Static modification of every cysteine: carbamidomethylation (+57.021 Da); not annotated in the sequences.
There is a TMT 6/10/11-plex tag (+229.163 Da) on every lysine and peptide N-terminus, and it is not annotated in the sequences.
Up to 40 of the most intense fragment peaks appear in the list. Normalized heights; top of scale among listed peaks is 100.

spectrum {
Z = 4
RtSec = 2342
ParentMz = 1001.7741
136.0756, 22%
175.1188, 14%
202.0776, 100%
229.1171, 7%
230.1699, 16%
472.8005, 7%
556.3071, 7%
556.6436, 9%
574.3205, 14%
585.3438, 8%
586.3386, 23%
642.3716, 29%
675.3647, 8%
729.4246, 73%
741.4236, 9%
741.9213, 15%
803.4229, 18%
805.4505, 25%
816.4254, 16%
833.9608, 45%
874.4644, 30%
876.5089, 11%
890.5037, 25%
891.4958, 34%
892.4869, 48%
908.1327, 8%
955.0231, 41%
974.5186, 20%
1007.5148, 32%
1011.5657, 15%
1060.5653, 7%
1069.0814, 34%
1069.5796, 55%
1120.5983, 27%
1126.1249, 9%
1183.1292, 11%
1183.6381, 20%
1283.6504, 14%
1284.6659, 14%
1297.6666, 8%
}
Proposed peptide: LQDKPENPTQGIEIDIDGGNQYLDYPTGSLVR
Probability: 0.99
Formula: C170[13C]8H281N43[15N]2O59 | Theoretical neutral mass: 4003.0580 Da | Precursor mass error: +2.3 ppm | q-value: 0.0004 | Specificity: one end was not made by the enzyme
Annotation:
* 175.1188 = y1
* 729.4246 = y7
* 892.4869 = y8
* 1007.5148 = y9
* 1120.5983 = y10
* 1283.6504 = y11
* 586.3386 = b3
* 585.3438 = b6^2+
* 642.3716 = b7^2+
* 741.4236 = b9^2+
* 805.4505 = b10^2+
* 833.9608 = b11^2+
* 890.5037 = b12^2+
* 955.0231 = b13^2+
* 1011.5657 = b14^2+
* 1069.0814 = b15^2+
* 1183.1292 = b17^2+
* 1060.5653 = b15-NH3^2+
* 229.1171 = ID internal
* 136.0756 = immonium Y
* 230.1699 = tag ion
* 741.9213 = b9^2+ M+1
* 1069.5796 = b15^2+ M+1
* 1183.6381 = b17^2+ M+1

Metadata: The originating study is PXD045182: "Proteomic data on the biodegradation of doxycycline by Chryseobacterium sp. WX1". The sample was sourced from Chryseobacterium sp. P567. Experimental condition: strain: WX1; material: cells; time: 24 h; medium: doxycycline degradation medium. Proteins were digested with trypsin. Data were collected with HCD fragmentation on Orbitrap Exploris 480.